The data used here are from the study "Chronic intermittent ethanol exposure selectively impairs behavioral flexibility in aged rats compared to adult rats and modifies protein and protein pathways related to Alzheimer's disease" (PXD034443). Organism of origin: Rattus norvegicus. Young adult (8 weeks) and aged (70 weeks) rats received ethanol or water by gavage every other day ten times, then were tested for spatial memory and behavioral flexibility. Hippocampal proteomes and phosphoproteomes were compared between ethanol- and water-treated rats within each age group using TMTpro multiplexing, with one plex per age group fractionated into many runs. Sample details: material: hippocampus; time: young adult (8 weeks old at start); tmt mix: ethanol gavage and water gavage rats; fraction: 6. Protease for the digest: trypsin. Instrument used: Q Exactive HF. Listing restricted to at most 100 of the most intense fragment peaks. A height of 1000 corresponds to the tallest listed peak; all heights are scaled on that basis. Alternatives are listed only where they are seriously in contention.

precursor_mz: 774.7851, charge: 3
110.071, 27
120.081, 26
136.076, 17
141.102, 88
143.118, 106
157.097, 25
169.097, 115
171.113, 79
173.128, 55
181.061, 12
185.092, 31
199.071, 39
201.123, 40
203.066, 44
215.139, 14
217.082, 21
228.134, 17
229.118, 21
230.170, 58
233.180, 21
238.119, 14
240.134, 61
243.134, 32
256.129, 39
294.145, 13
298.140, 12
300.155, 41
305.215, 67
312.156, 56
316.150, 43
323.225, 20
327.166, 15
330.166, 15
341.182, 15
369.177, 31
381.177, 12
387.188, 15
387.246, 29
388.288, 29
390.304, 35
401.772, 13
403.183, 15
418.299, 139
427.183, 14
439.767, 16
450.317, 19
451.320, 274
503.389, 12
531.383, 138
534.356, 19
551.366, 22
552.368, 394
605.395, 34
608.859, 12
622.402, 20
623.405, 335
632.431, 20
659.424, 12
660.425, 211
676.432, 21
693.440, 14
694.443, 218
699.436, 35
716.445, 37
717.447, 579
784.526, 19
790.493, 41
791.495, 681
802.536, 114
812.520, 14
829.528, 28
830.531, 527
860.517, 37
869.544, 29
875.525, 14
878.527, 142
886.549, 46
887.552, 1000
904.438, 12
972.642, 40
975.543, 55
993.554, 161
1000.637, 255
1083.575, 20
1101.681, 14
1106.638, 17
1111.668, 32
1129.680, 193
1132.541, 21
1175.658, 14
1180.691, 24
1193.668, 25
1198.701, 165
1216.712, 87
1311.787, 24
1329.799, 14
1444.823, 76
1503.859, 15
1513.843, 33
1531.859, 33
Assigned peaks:
451.320  y1 +K[+304.2071]
552.368  y2 +T
623.405  y3 +A
694.443  y4 +A
791.495  y5 +P
878.527  y6 +S
439.767  y6++
993.554  y7 +D
1106.638  y8 +L
1193.668  y9 +S
418.299  b1 +[+304.2071]-L
531.383  b2 +L
660.425  b3 +E
717.447  b4 +G
830.531  b5 +I
887.552  b6 +G
1000.637  b7 +L
1129.680  b8 +E
1216.712  b9 +S
1329.799  b10 +L
1444.823  b11 +D
1531.859  b12 +S
534.356  y2-H2O
605.395  y3-H2O
676.432  y4-H2O
387.246  y5-H2O++
860.517  y6-H2O
975.543  y7-H2O
1175.658  y9-H2O
699.436  b4-H2O
812.520  b5-H2O
869.544  b6-H2O
1111.668  b8-H2O
1198.701  b9-H2O
1311.787  b10-H2O
1513.843  b12-H2O
390.304  a1
503.389  a2
632.431  a3
802.536  a5
972.642  a7
1101.681  a8
1503.859  a12
141.102  int(PA-CO)
143.118  int(GI-CO)
157.097  int(SP-CO)
169.097  int(PA)
171.113  int(GI)
173.128  int(SL-CO)
185.092  int(SP)
199.071  int(ES-H2O)
201.123  int(SL)
203.066  int(DS)
215.139  int(LE-CO)
217.082  int(ES)
228.134  int(GIG)
229.118  int(LD)
238.119  int(SPA-H2O)
240.134  int(PAA)
243.134  int(LE)
256.129  int(SPA)
298.140  int(SLD-H2O)
300.155  int(LEG)
312.156  int(LES-H2O)
316.150  int(SLD)
327.166  int(SPAA)
330.166  int(LES)
341.182  int(PAAT)
387.188  int(GLES)
403.183  int(SLDS)
305.215  tag ion
Matches:
- [+304.2071]-LLEGIGLESLDSPAATK[+304.2071]	secure, 99%
Chemical formula: C91[13C]14H178N20[15N]4O33
Mass error: -0.2 ppm
Protein: DnaJ heat shock protein family (Hsp40) member C13 (Dnajc13, A0A8I6AFJ7)
Organism: Rattus norvegicus
Observed mass: 2321.333 Da
Residues the ladder does not order: none